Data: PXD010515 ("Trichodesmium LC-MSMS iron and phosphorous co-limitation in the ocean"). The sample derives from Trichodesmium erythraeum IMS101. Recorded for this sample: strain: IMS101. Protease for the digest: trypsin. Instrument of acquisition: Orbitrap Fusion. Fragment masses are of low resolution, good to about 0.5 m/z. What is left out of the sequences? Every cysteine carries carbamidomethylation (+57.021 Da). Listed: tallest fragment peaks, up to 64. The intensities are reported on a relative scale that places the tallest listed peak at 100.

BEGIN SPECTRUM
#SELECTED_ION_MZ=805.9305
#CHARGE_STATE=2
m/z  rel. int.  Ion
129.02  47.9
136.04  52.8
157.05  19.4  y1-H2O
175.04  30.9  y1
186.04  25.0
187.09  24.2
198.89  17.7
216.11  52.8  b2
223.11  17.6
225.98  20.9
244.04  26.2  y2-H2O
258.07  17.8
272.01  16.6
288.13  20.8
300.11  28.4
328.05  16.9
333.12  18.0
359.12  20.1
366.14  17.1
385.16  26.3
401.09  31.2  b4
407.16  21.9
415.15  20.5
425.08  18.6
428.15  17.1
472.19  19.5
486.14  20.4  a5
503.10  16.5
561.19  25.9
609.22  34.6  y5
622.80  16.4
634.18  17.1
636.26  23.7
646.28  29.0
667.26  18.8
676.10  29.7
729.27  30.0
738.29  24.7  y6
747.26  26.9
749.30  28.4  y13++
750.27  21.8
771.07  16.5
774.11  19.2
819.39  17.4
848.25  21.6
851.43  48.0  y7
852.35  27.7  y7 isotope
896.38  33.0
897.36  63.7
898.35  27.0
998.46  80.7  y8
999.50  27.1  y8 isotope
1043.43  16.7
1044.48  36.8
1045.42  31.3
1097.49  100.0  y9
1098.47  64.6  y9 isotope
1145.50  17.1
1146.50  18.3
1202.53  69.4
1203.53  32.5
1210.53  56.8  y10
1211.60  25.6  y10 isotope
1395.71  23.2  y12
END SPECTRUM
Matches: {"NTGQIVFLEFVTSR": "99%"}
Modified residues: none
Precursor mass error: +0.0 ppm
Bond coverage: 9 of 13
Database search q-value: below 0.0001
Residues the ladder does not order: G3-Q4, F10-S13